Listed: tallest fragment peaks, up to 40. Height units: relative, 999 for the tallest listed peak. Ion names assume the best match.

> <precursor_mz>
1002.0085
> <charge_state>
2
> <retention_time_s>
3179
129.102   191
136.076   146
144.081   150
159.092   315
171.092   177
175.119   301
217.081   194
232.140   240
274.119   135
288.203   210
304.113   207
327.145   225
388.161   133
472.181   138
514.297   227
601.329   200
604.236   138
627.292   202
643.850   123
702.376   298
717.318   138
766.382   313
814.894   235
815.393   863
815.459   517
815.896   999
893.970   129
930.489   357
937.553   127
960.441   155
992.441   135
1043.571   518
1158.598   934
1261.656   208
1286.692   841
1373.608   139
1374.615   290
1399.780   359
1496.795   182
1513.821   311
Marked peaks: 175.12 (y1 +R), 288.20 (y2 +L), 514.30 (y4 +PE), 601.33 (y5 +S), 702.38 (y6 +T), 815.46 (y7 +I), 930.49 (y8 +D), 1043.57 (y9 +L), 1158.60 (y10 +D), 1286.69 (y11 +K), 643.85 (y11^2), 1399.78 (y12 +L), 1513.82 (y13 +N), 893.97 (y15^2 +SW), 217.08 (b2 +SE), 304.11 (b3 +S), 604.24 (b5 +WN), 717.32 (b6 +L), 960.44 (b8 +KD), 1496.80 (y13-17), 472.18 (b4-18), 274.12 (int(SW)), 388.16 (int(SWN)), 159.09 (Imm-W)
Ranked matches:
* SESWNLKDLDITSPELR (almost certain)
PTMs: none | Theoretical neutral mass: 2002.0007 Da | Protein: E3 ubiquitin-protein ligase TRIM21 (TRIM21, P19474) | Protein positions: 254-270

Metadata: Organism of origin: Homo sapiens. Experimental condition: clinical group: histologically normal; time: fetal; material: testis; extract: basic reversed-phase peptide fractionation; method: basic reversed-phase fractionation, LTQ Orbitrap Elite; fraction: 06. The peptides come from proteins digested with trypsin. These are HCD spectra.